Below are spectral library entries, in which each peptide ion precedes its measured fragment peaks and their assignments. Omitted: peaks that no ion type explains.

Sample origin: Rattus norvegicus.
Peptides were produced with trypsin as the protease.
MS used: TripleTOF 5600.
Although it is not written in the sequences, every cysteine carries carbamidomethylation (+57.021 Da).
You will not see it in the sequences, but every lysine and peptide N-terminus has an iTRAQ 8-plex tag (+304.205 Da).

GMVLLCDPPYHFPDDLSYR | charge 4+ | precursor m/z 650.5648
110.07  29.5 = immonium H
133.04  7.4 = immonium C(cam)
136.08  14.1 = immonium Y
158.09  4.1 = y1-NH3
175.12  9.4 = y1
257.14  12.2 = HF-CO internal
273.13  5.5 = YH-CO internal
276.06  6.9 = CD internal
285.13  12.1 = HF internal
301.13  13.3 = YH internal
328.11  22.3 = PDD internal
358.17  9.2 = PPY internal
362.23  100.0 = b1
425.21  4.7 = y3
465.27  44.0 = a2
493.27  78.8 = b2
495.23  13.2 = PPYH internal
538.30  39.6 = y4
564.34  18.2 = a3
592.33  69.6 = b3
642.30  7.4 = PPYHF internal
653.32  18.5 = y5
705.43  26.8 = b4
751.33  4.5 = y6-NH3
818.50  5.3 = b5
865.41  15.9 = y7
1012.47  18.2 = y8
1149.53  6.6 = y9
1409.62  4.5 = y11
1506.72  8.5 = y12
Confidence in the match: very strong

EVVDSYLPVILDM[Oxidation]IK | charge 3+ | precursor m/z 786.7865
305.21  13.9 = whole tag
406.26  8.9 = a1
434.25  100.0 = b1
451.31  56.0 = y1
505.32  19.1 = a2
533.33  20.1 = b2
564.39  21.1 = y2
632.39  33.8 = b3
711.43  13.4 = y3
747.41  15.5 = b4
806.45  8.9 = y11(2+)
816.43  38.5 = b5-H2O
826.45  11.0 = y4
834.46  24.7 = b5
875.55  11.8 = y5-CH4SO
939.53  13.7 = y5
969.52  23.7 = a6
979.49  20.0 = b6-H2O
997.53  21.9 = b6
1110.59  16.5 = b7
1306.69  9.3 = b9
Confidence in the match: very strong

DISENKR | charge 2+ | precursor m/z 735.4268
175.12  14.8 = y1
420.24  100.0 = b1
505.32  11.7 = a2
533.32  15.4 = b2
607.42  6.6 = y2
620.35  11.2 = b3
704.43  15.1 = y3-NH3
721.45  14.8 = y3
726.43  7.5 = parent-H2O(2+)
726.92  10.0 = parent-NH3(2+)
850.51  5.4 = y4
863.44  8.6 = b5
937.55  13.6 = y5
1032.59  10.3 = y6-H2O
1050.62  27.1 = y6
Confidence in the match: very strong

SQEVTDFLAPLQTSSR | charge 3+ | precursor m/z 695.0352
158.09  11.0 = y1-NH3
305.21  29.6 = whole tag
392.24  23.4 = b1
450.23  11.7 = y4
492.30  8.6 = a2
520.29  14.4 = b2
561.26  11.7 = y5-NH3
578.29  18.2 = y5
621.35  19.6 = a3
631.33  12.3 = b3-H2O
649.35  59.9 = b3
691.37  19.8 = y6
748.40  23.3 = b4
770.40  17.1 = y7-H2O
788.41  100.0 = y7
946.47  11.9 = b6-H2O
964.50  63.6 = b6
1111.55  26.0 = b7
Confidence in the match: very strong